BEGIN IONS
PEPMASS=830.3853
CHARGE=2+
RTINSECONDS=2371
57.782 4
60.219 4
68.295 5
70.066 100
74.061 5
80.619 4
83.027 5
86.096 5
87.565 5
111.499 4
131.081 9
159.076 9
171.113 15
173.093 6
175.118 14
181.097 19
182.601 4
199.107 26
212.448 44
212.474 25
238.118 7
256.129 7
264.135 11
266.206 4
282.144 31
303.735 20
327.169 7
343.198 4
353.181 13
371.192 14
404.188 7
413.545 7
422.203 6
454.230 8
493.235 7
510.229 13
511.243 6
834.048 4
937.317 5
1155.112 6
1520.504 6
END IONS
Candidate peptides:
* SAPTTATAASQYGYDR 90%
Formula: C70H106N20O27; Matched intensity: 36%; Bonds covered: 4 of 15; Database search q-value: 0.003; Residues whose order the peaks leave open: S1-A2, T4-Y12, G13-D15
Marked peaks: immonium P at 70.066, immonium T at 74.061, a2 at 131.081, b2 at 159.076, y1 at 175.118, b3-H2O at 238.118, b3 at 256.129, internal-APTT at 371.192, y4 at 510.229, b6-H2O at 511.243

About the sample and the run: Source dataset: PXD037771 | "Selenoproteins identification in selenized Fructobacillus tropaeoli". The analysed material came from Fructobacillus tropaeoli. Sample details: strain: CRL 2034; material: cell-free extract; medium: MRSf; time: 24 h growth; extract: size-exclusion chromatography selenium peak fraction, trypsin digest. Protein digestion was performed with trypsin. Spectra were recorded on Q Exactive HF using HCD fragmentation.